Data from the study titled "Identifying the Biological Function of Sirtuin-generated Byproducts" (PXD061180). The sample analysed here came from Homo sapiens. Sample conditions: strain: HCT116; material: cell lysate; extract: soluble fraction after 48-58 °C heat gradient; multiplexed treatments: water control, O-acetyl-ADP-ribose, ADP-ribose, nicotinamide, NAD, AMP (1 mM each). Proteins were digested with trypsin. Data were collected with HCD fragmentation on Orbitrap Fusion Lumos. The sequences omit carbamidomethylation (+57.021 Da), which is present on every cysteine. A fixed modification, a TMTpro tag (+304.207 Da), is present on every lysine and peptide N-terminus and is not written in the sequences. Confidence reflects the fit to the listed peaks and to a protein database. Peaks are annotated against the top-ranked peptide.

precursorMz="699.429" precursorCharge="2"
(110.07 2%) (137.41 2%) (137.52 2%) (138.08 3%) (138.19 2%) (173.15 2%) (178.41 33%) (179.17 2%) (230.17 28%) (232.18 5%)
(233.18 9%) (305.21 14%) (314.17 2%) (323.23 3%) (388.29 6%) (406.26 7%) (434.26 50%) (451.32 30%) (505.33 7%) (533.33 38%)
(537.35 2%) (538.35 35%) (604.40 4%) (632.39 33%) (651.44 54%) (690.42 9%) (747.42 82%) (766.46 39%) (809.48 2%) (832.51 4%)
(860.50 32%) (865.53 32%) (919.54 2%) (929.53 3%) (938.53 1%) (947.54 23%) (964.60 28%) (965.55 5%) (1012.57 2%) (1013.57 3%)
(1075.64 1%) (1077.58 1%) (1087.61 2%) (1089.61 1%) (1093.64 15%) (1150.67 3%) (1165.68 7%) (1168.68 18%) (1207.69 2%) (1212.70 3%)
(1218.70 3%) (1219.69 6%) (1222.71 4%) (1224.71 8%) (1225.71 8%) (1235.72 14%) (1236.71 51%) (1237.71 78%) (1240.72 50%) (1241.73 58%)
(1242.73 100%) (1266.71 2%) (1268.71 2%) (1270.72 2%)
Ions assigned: y1 +K (451.32), y2 +S (538.35), y3 +L (651.44), y4 +D (766.46), y5 +V (865.53), y6 +V (964.60), b1 +E (434.26), b2 +V (533.33), b3 +V (632.39), b4 +D (747.42), b5 +L (860.50), b6 +S (947.54), b6-H2O (929.53), a1 (406.26), a2 (505.33), a3 (604.40), a5 (832.51), a6 (919.54), precursor-H2O^2 (690.42), internal VVD (314.17), whole tag (305.21)
Best match: EVVDLSK
P(correct): 0.99
Elemental formula: C50[13C]14H110N10[15N]4O19 | Explained intensity: 49% | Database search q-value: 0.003 | Measured neutral mass: 1396.843 Da